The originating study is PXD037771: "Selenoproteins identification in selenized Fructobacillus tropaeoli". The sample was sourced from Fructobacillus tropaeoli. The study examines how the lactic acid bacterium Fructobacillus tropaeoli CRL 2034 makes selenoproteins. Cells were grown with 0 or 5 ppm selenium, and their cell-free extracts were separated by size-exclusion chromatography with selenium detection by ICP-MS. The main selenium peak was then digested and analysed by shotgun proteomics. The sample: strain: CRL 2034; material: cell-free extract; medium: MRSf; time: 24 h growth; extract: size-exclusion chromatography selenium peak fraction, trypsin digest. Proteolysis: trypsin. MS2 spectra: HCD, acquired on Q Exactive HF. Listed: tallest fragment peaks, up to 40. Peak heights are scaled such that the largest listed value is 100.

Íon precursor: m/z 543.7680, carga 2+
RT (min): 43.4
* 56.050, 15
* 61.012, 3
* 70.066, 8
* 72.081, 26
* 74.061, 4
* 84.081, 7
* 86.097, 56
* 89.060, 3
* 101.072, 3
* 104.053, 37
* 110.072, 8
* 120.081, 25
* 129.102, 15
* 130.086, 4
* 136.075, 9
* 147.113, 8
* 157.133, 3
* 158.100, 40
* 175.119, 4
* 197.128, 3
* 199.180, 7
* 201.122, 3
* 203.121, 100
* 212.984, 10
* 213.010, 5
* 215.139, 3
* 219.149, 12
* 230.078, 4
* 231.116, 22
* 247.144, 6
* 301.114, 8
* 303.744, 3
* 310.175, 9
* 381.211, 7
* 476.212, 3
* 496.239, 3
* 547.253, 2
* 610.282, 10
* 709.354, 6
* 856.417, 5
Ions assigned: y1 147.113 | y2 310.175 | y3 381.211 | y4 496.239 | y5 610.282 | y6 709.354 | y7 856.417 | b2 231.116 | y1-H2O 129.102 | y1-NH3 130.086 | a2 203.121 | VF-CO internal 219.149 | ND internal 230.078 | VF internal 247.144 | NDA internal 301.114 | FVND internal 476.212 | immonium V 72.081 | immonium K-NH3 84.081 | immonium M 104.053 | immonium F 120.081 | immonium Y 136.075
First choice: MVFVNDAYK
Confidence: firm
Modified residues: none; Precursor error: -0.1 ppm; Explained intensity: 64%; Cleavages seen: 7 of 8; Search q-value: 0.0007; Protein match: Leucine--tRNA ligase (leuS, A0ABN9YPF6); Residues: 686-694; Organism: Fructobacillus tropaeoli; Neutral mass: 1085.521 Da